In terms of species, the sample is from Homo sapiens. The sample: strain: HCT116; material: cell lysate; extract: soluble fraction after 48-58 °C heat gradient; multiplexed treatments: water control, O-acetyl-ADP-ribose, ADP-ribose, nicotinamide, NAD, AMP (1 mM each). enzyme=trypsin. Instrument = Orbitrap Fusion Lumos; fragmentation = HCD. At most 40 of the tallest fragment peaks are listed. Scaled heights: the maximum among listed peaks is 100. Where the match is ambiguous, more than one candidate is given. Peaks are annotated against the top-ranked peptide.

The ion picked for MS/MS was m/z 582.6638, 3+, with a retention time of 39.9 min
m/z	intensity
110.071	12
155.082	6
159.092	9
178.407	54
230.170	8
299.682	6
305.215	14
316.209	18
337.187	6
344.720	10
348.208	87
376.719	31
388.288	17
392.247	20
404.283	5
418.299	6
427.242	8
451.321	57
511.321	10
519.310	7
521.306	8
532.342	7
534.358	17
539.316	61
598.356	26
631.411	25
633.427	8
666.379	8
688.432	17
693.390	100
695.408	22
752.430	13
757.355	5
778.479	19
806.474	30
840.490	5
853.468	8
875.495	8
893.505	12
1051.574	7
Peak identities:
- y1 +K[TMTpro], 451.321
- y2 +M[Oxidation], 598.356
- y2²⁺, 299.682
- y3 +P, 695.408
- y3²⁺, 348.208
- y4 +G, 752.430
- y4²⁺, 376.719
- y5²⁺ +T, 427.242
- b1 +[TMTpro]-S, 392.247
- b2 +F, 539.316
- b4 +PG, 693.390
- b5 +I, 806.474
- b6 +S, 893.505
- b8 +TG, 1051.574
- y2-CH4SO, 534.358
- y3-CH4SO, 631.411
- y3-CH4SO²⁺, 316.209
- y4-CH4SO, 688.432
- y4-CH4SO²⁺, 344.720
- b2-H2O, 521.306
- b6-H2O, 875.495
- a2, 511.321
- a5, 778.479
- internal PG, 155.082
- whole tag, 305.215
Assignment: [TMTpro]-SFPGISTGPM[Oxidation]K[TMTpro] - confident
Elemental formula: C66[13C]14H130N14[15N]4O22S
Explained intensity: 79%
Backbone bonds with an ion: 9 of 10
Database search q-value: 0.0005
Observed mass: 1744.970 Da
Peptide ends: one end was not made by the enzyme